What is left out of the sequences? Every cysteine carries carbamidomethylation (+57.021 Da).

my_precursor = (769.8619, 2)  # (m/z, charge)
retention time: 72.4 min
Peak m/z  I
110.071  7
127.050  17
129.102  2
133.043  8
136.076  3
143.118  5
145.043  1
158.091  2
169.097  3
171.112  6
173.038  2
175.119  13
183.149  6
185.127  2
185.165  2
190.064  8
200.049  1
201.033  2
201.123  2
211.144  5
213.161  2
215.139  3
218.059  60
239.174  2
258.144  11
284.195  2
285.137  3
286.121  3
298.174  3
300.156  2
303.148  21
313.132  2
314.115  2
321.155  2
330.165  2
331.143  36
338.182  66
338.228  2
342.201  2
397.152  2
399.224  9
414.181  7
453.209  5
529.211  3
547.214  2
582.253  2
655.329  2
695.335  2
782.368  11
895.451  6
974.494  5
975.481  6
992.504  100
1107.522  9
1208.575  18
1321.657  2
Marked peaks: y1 +R at 175.119, y2 +Y at 338.182, y3 +D at 453.209, y4 +E at 582.253, y5 +I at 695.335, y6 +S at 782.368, y7 +L at 895.451, y8 +P at 992.504, y9 +D at 1107.522, y10 +T at 1208.575, y11 +I at 1321.657, b2 +CG at 218.059, b3 +I at 331.143, b5 +TD at 547.214, y1-NH3 at 158.091, y2-NH3 at 321.155, y8-H2O at 974.494, y8-NH3 at 975.481, b2-H2O at 200.049, b3-H2O at 313.132, b4-H2O at 414.181, b5-H2O at 529.211, a1 at 133.043, a2 at 190.064, a3 at 303.148, int(GI-CO) at 143.118, int(GI) at 171.112, int(PL-CO) at 183.149, int(LS) at 201.123, int(PL) at 211.144, int(IT) at 215.139, int(PLS) at 298.174, int(ITD) at 330.165, int(PLSIED) at 655.329, imm(Y) at 136.076
Suggested sequence: CGITDPLSIEDYR (confidence 0.99)
Mods: only the fixed ones
Calculated monoisotopic mass: 1537.7083 Da
Mass error: +0.6 ppm
Cleavages seen: 11 of 12
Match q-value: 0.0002
Order not shown by the fragments: C1-G2

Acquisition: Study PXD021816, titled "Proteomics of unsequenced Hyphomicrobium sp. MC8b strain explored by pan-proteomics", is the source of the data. The sample was sourced from Hyphomicrobium sp. MC8b. Sample conditions: strain: MC8b; material: cells; medium: mineral minimal medium; time: exponential phase; genome: PRJEB40967. Digest: trypsin. Analysis was carried out on Q Exactive HF.